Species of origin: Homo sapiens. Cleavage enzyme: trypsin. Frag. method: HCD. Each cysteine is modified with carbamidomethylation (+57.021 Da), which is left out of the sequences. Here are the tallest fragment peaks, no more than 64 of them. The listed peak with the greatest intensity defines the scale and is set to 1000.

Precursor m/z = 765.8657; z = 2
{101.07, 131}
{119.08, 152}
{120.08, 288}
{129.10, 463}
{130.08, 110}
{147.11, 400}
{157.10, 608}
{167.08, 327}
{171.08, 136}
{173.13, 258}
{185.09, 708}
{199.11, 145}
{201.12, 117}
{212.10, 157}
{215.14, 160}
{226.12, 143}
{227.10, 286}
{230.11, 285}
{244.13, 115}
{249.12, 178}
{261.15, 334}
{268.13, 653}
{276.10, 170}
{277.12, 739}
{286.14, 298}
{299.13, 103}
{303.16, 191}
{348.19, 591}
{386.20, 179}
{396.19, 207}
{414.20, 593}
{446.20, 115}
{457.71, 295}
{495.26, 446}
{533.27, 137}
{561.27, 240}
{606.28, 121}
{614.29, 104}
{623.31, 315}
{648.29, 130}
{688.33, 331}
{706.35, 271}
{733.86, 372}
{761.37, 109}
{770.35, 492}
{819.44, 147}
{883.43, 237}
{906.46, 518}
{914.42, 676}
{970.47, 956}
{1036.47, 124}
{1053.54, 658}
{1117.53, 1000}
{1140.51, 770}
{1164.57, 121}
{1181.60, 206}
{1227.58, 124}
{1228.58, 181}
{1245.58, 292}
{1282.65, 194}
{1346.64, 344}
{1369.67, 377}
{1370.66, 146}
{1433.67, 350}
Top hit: PSTQFSLM[Oxidation]QFSNK
Reliability: very high, 99%
Modifications: oxidation on M8 | Molecular formula: C67H103N17O22S | Calculated mass: 1529.7184 Da | Matched intensity: 75% | Source protein: Integrin alpha-X (ITGAX, P20702) | Location: 184-196 | Organism: Homo sapiens | Neutral mass: 1529.717 Da
Peak annotations:
  101.07 Imm-Q
  120.08 Imm-F
  129.10 y1-H2O
  130.08 y1-NH3
  147.11 y1
  157.10 a2
  167.08 b2-H2O
  173.13 internal SL-CO
  185.09 b2
  201.12 internal SL
  212.10 internal TQ-H2O
  230.11 internal TQ
  244.13 y2-NH3
  261.15 y2
  268.13 b3-H2O
  276.10 internal M[Oxidation]Q
  286.14 b3
  348.19 y3
  386.20 a4
  396.19 b4-H2O
  414.20 b4
  495.26 y4
  533.27 a5
  561.27 b5
  606.28 y5-NH3
  614.29 y10-H2O++
  623.31 y5
  648.29 b6
  706.35 y6-CH4SO
  733.86 p-CH4SO++
  761.37 b7
  770.35 y6
  883.43 y7
  906.46 y8-CH4SO
  970.47 y8
  1036.47 b9
  1053.54 y9-CH4SO
  1117.53 y9
  1181.60 y10-CH4SO
  1227.58 y10-H2O
  1228.58 y10-H2O isotope
  1245.58 y10
  1346.64 y11
  1369.67 y12-CH4SO
  1433.67 y12